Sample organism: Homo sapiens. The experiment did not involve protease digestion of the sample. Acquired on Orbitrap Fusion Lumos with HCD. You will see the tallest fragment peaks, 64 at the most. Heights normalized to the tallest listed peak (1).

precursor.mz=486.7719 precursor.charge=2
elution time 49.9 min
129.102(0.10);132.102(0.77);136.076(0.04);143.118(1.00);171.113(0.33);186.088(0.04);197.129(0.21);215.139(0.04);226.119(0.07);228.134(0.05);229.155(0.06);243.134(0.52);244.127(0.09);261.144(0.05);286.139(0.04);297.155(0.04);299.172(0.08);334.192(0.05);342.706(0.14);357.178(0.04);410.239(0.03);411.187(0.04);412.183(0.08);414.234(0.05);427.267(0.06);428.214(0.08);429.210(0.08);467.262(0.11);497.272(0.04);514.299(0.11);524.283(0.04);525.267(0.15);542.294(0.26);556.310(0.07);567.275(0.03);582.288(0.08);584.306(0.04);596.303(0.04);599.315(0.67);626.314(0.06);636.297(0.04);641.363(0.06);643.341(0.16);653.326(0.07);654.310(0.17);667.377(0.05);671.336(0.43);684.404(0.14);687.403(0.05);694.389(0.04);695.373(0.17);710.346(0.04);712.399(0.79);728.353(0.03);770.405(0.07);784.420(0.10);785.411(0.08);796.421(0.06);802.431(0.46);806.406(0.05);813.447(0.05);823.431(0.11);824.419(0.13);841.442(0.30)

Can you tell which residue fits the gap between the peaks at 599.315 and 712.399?
Subtraction gives 113.084, which matches the residue mass of leucine or isoleucine (L/I) (113.084).

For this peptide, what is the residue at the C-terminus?
The residue is leucine or isoleucine (L/I).

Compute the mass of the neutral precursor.
971.529 Da; that is (m/z − 1.00728) times 2.

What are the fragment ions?
y1 132.102; y2 261.144; y6 687.403; y7 802.431; b2 171.113; b3 286.139; b4 414.234; b6 599.315; b7 712.399; b8 841.442; y2-H2O 243.134; y7-H2O 784.420; y7-NH3 785.411; b5-H2O 467.262; b6-NH3 582.288; b7-H2O 694.389; b7-NH3 695.373; b8-H2O 823.431; b8-NH3 824.419; a2 143.118; a7 684.404; a8 813.447; int(AN) 186.088; int(NL) 228.134; int(DK) 244.127; int(ANL) 299.172; int(NLE) 357.178; int(KANL) 427.267; int(ANLE) 428.214; int(DKAN) 429.210

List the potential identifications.
1. AVDKANLEI	99%